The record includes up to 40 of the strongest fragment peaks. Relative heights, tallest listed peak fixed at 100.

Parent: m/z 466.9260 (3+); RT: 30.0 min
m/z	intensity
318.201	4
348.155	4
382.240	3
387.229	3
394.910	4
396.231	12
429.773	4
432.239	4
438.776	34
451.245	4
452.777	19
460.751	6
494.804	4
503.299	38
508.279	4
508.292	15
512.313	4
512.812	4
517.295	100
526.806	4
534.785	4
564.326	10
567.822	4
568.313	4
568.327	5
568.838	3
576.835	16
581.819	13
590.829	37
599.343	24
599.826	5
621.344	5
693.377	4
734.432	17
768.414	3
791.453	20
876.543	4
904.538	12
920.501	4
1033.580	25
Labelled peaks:
b8 791.453
b8^2+ 396.231
b9 904.538
b9^2+ 452.777
b10 1033.580
b10^2+ 517.295
b8-H2O^2+ 387.229
b10-H2O^2+ 508.292
a9 876.543
Peptide call: VHLGSPSLLEALY
ID confidence: 90%
PTMs: none | Calculated mass: 1397.7555 Da | Explained intensity: 42% | Cleavages seen: 3 of 12 | From protein: 1,25-dihydroxyvitamin D(3) 24-hydroxylase, mitochondrial (Cyp24a1, Q64441) | Observed mass: 1397.756 Da | Order taken from the database: V1-L8, A11-Y13

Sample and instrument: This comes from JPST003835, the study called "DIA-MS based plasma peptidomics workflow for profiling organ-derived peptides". This one is from Mus musculus. Recorded for this sample: material: liver; extract: endogenous peptide extract. The workflow contained no protease digestion step. The instrument in this experiment was timsTOF HT.